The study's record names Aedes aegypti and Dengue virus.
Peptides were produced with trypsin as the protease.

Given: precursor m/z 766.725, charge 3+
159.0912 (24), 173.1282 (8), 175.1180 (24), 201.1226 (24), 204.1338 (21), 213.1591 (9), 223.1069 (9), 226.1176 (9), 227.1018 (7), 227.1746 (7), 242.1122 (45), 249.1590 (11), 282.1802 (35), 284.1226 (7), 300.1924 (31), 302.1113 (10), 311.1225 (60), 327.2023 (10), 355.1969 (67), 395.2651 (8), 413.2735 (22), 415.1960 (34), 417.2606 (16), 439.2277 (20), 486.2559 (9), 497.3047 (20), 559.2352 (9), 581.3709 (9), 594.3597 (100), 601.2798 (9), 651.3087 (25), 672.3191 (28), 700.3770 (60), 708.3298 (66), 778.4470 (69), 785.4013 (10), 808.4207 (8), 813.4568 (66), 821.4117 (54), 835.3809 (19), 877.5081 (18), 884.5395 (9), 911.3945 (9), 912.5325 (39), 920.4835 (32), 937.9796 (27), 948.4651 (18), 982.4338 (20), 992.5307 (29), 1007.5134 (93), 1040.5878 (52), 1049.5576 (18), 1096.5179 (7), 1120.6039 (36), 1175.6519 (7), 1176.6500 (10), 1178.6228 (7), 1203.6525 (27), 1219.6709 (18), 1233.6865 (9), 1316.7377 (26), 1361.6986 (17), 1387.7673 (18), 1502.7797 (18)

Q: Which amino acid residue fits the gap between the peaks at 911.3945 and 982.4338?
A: A difference of 71.0393 is observed; it matches alanine (A), residue mass 71.0371.

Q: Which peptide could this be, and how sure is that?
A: LFRPADIVQYIADKEDIYE
Est. probability: 99%
Also possible: nothing close

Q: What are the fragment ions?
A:
  284.1226 internal PAD
  311.1225 y2
  417.2606 b3
  486.2559 internal KEDI
  700.3770 b6
  813.4568 b7
  911.3945 y7
  912.5325 b8
  937.9796 b16²⁺
  982.4338 y8
  1040.5878 b9
  1175.6519 a10
  1176.6500 a10+i
  1203.6525 b10
  1316.7377 b11
  1387.7673 b12
  1502.7797 b13

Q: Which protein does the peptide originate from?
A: Acyl carrier protein (5573615, A0A903ULR0, Aedes aegypti), residues 138 to 156 (shared; other genes: 1).

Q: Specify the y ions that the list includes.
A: y2, y7 and y8.

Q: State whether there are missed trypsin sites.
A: n = 1; after K14.